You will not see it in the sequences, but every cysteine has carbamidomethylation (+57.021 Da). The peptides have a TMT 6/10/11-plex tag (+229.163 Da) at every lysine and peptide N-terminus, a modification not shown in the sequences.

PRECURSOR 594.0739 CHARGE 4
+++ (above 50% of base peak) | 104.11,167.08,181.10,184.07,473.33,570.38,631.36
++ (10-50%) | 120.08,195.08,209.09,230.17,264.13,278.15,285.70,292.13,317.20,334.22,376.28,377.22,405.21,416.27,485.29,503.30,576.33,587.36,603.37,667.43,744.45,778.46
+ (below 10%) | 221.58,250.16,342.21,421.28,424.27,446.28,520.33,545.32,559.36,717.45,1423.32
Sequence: SVSQLPS(ph)PPLLPT(ph)PPPK
Posterior probability: 0.99
Other candidates: none
Modified residues: phosphorylation on S7 and phosphorylation on T13
Molecular formula: C98[13C]8H177N21[15N]2O33P2
Calculated monoisotopic mass: 2372.2563 Da
Error: +4.3 ppm
Backbone bonds with an ion: 9 of 16
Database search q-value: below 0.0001
Protein: Phosphatase and actin regulator 3 (Phactr3, Q8BYK5)
Fragment annotation:
  631.36 b4+
  473.33 y2+
  570.38 y3+
  744.45 b5+
  376.28 y1+
  503.30 b3+
  416.27 b2+
  230.17 whole tag
  603.37 a4+
  285.70 y3++
  667.43 y4+
  317.20 b1+
  334.22 y4++
  485.29 b3-H2O+
  421.28 int. PPLL
  424.27 y6-H3PO4++

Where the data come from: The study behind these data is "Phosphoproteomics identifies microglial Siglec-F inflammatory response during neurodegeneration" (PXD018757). organism=Mus musculus. Conditions of this sample: method: TMT labelled, phosphopeptide enrichment, LC-MS/MS. Enzyme: trypsin. Which fragmentation method? HCD.